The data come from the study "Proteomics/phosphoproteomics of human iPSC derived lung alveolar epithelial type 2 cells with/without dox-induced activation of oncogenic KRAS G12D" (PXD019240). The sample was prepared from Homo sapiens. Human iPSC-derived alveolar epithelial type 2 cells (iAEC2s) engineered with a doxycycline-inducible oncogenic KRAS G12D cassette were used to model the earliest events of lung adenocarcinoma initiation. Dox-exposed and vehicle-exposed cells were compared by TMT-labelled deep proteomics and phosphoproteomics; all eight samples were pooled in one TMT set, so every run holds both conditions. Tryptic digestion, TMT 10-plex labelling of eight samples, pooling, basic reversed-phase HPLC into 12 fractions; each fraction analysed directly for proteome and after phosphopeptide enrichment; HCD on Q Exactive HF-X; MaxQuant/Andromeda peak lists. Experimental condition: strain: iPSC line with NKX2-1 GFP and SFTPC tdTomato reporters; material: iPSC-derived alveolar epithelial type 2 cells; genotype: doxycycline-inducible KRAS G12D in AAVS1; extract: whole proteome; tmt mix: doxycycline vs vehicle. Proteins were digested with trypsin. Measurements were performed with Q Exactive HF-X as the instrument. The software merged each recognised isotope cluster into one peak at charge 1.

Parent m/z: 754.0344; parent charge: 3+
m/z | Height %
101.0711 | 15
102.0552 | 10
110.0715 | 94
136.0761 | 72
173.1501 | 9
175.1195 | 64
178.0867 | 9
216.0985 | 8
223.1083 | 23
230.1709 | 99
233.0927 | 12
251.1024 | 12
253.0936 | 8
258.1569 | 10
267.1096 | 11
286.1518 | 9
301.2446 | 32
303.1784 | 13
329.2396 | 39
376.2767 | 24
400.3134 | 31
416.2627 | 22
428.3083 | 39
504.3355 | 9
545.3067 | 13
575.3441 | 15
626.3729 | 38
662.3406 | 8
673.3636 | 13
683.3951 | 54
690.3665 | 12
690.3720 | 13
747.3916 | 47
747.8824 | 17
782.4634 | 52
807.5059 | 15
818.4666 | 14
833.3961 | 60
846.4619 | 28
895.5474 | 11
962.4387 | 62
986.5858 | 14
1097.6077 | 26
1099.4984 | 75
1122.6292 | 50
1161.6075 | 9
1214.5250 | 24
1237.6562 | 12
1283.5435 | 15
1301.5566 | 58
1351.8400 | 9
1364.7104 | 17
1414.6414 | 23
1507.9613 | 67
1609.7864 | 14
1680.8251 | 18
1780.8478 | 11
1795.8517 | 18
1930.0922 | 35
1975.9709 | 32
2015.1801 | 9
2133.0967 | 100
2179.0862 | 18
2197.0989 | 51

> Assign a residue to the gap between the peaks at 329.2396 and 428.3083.
The two peaks differ by 99.0687; this matches valine (V), residue mass 99.0684.

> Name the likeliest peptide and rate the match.
* [TMT6plex]-VVM[Oxidation]DGVISDHEC[Carbamidomethyl]QELQR (confident)

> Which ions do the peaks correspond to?
175.1195,y_1+
303.1784,y_2+
416.2627,y_3+
545.3067,y_4+
673.3636,y_5+
833.3961,y_6+
962.4387,y_7+
1099.4984,y_8+
1214.5250,y_9+
1301.5566,y_10+
1414.6414,y_11+
329.2396,b_1+
428.3083,b_2+
575.3441,b_3+
690.3720,b_4+
747.3916,b_5+
846.4619,b_6+
1161.6075,b_9+
286.1518,y_2-NH3+
1283.5435,y_10-H2O+
626.3729,b_4-CH4SO+
683.3951,b_5-CH4SO+
782.4634,b_6-CH4SO+
895.5474,b_7-CH4SO+
1097.6077,b_9-CH4SO+
1780.8478,b_14-CH4SO+
301.2446,a_1+
400.3134,a_2+
818.4666,a_6+
253.0936,int DH
267.1096,int HE
101.0711,imm Q
102.0552,imm E
110.0715,imm H
230.1709,tag ion

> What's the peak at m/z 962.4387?
m/z 962.4387 is due to y_7+, that is, the last 7 residues (ECQELQR), charge 1+.

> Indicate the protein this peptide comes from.
Prolyl 3-hydroxylase 1 (P3H1, Q32P28), residues 472 to 488.